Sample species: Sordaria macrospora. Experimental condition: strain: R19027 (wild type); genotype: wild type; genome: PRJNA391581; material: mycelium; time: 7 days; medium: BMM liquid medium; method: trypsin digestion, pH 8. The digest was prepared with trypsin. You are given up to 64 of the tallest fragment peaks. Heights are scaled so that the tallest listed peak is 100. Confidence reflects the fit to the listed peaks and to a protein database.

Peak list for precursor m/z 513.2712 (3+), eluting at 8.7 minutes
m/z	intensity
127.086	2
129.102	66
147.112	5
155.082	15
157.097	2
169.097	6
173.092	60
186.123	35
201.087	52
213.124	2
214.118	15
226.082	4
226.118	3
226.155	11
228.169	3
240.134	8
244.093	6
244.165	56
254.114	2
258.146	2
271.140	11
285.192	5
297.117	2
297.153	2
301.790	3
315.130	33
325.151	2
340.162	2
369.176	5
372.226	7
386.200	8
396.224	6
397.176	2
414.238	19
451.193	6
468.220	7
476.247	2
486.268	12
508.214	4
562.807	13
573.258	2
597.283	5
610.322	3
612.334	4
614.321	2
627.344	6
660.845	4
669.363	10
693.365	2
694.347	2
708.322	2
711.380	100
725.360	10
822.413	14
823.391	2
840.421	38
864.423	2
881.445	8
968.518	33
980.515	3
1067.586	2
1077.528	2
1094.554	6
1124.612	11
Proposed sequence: AENVGVKEPQNGAPK
Estimated probability: 0.99
Formula: C65H108N20O23 | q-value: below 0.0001 | Organism: Sordaria macrospora
Peak assignments: 711.38 -> y(7); 129.10 -> y(1)-H2O; 173.09 -> a(2); 244.17 -> y(2); 201.09 -> b(2); 840.42 -> y(8); 186.12 -> int(NV-CO); 968.52 -> y(9); 315.13 -> b(3); 414.24 -> int(GVKE); 214.12 -> int(NV); 822.41 -> y(8)-H2O; 562.81 -> y(11)++; 486.27 -> y(5); 271.14 -> int(NVG); 1124.61 -> y(11); 226.16 -> y(2)-H2O; 669.36 -> y(13)++; 240.13 -> int(KE-H2O); 468.22 -> int(PQNGA); 372.23 -> y(4); 244.09 -> int(EN); 169.10 -> int(AP); 285.19 -> int(GVK); 147.11 -> y(1); 612.33 -> y(12)++; 660.85 -> y(13)-NH3++; 226.08 -> int(EN-H2O); 228.17 -> int(VK); 226.12 -> int(PQ); 614.32 -> y(6); 476.25 -> y(9)-NH3++; 340.16 -> int(PQN); 823.39 -> y(8)-NH3; 694.35 -> y(7)-NH3; 157.10 -> int(VG); 1067.59 -> y(10); 397.18 -> b(4)-NH3; 297.12 -> b(3)-H2O; 258.15 -> int(KE)